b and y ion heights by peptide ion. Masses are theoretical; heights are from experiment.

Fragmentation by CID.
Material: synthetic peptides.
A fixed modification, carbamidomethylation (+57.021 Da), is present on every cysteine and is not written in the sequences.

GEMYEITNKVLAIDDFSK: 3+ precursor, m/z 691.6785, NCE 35
381.2133/2 y3
398.1978/2 y7^2
454.7398/16 y8^2
481.1751/3 b4
496.2402/8 y4
504.2740/1 y9^2
533.7473/14 b9^2
568.3215/2 y10^2
583.2816/47 b10^2
610.2177/7 b5
611.2672/41 y5
625.3430/12 y11^2
639.8235/77 b11^2
675.8668/100 y12^2
723.3018/13 b6
724.3512/70 y6
732.4089/35 y13^2
789.3976/5 b14^2
795.3883/74 y7
796.9302/32 y14^2
824.3495/2 b7
846.9111/1 b15^2
878.4618/7 y15^2
908.4724/56 y8
920.4453/11 b16^2
938.3924/3 b8
943.9821/5 y16^2
963.9613/12 b17^2
1007.5408/3 y9
1008.5034/3 y17^2
1066.4874/9 b9
1165.5558/16 b10
1278.6399/2 b11
1349.6770/2 b12
1350.7263/2 y12

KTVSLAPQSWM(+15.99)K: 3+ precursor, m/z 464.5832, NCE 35
284.1334/1 y4^2
294.1482/1 y2
300.6894/10 b6^2
349.2158/2 b7^2
396.6891/100 y6^2
413.2451/6 b8^2
432.2076/12 y7^2
456.7611/4 b9^2
480.2275/3 y3
529.3344/14 b5
532.2657/2 y9^2
567.2595/21 y4
600.3715/46 b6
623.3184/7 b11^2
632.3237/2 y11^2
695.3181/2 y5
792.3709/11 y6

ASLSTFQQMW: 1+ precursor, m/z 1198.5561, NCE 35
464.1962/4 y3
592.2548/16 y4
607.3086/4 b6
735.3672/12 b7
739.3232/9 y5
840.3709/7 y6
863.4258/38 b8
927.4029/10 y7
994.4662/100 b9
1040.4869/10 y8
1127.5190/2 y9

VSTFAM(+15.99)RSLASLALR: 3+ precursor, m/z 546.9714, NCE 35
175.1190/2 y1
187.1077/7 b2
288.1554/9 b3
315.7003/7 y6^2
359.2401/30 y3
372.2423/2 y7^2
448.7184/7 b8^2
472.3242/16 y4
493.8089/2 y9^2
505.2604/53 b9^2
540.7789/23 b10^2
559.3562/49 y5
567.3266/12 y10^2
584.2950/14 b11^2
602.8452/33 y11^2
630.3933/77 y6
640.8370/14 b12^2
676.3794/49 y12^2
726.9032/100 y13^2
732.8976/7 b14^2
743.4774/9 y7
770.4193/40 y14^2
896.4294/5 b8